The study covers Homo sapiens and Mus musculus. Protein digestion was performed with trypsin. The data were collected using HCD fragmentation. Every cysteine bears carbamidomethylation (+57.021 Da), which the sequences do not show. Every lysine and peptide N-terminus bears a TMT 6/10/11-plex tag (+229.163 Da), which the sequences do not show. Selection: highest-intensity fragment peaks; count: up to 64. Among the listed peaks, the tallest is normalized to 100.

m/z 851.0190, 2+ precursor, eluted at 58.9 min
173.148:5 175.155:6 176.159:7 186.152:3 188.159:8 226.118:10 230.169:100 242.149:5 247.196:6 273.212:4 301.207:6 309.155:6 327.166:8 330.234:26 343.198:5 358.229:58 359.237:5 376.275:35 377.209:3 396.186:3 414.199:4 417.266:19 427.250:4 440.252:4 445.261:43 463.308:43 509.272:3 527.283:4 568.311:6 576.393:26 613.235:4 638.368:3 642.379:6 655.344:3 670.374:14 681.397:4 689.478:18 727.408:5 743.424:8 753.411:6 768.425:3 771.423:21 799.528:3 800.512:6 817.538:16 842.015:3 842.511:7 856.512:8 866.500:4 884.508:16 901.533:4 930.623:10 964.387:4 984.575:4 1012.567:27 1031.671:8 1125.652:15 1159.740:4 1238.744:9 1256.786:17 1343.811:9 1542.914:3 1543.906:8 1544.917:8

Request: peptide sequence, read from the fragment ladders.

For the precursor at m/z 851.0190 in charge state 2+, the neutral mass is 1700.023 Da.

The y series goes from the C-terminus, and its starting value is water plus a proton (19.018):
y1 376.275: +357.257 = K(+229.16)
y2 463.308: +87.033 = S
y3 576.393: +113.085 = L/I
y4 689.478: +113.085 = L/I
y5 817.538: +128.060 = Q
y6 930.623: +113.085 = L/I
y7 1031.671: +101.048 = T
y8 1159.740: +128.069 = Q
y9 1256.786: +97.046 = P
y10 1343.811: +87.025 = S
Beyond the last y ion, up to the whole peptide (MH+): 357.22 = Q with the terminal +229.16

b series from the N-terminal end, starting value H+ (1.007):
b1 358.229: +357.222 = Q with the terminal +229.16
b2 445.261: +87.032 = S
b4 670.374: +225.113 = maybe P + Q; order not shown
b5 771.423: +101.049 = T
b6 884.508: +113.085 = L/I
b7 1012.567: +128.059 = Q
b8 1125.652: +113.085 = L/I
b9 1238.744: +113.092 = L/I
Last b ion to MH+ minus water: 444.28 = maybe K(+229.16) + S; order not shown

The peptide QSPQTLQLISK is the match, with a theoretical mass of 1700.024 Da. The steps do not tell L from I, so the letters chosen there are not shown by the ladders.

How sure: firm
Annotation:
226.118  internal PQ
230.169  intact tag
242.149  internal LQ
309.155  internal PQT-H2O
327.166  internal PQT
330.234  a1
343.198  internal QTL
358.229  b1
376.275  y1
414.199  internal SPQT
417.266  a2
427.250  b2-H2O
440.252  internal PQTL
445.261  b2
463.308  y2
568.311  internal PQTLQ
576.393  y3
642.379  a4
670.374  b4
681.397  internal PQTLQL
689.478  y4
743.424  a5
753.411  b5-H2O
771.423  b5
799.528  y5-H2O
800.512  y5-NH3
817.538  y5
842.015  precursor-H2O++
842.511  precursor-NH3++
856.512  a6
866.500  b6-H2O
884.508  b6
930.623  y6
984.575  a7
1012.567  b7
1031.671  y7
1125.652  b8
1159.740  y8
1238.744  b9
1256.786  y9
1343.811  y10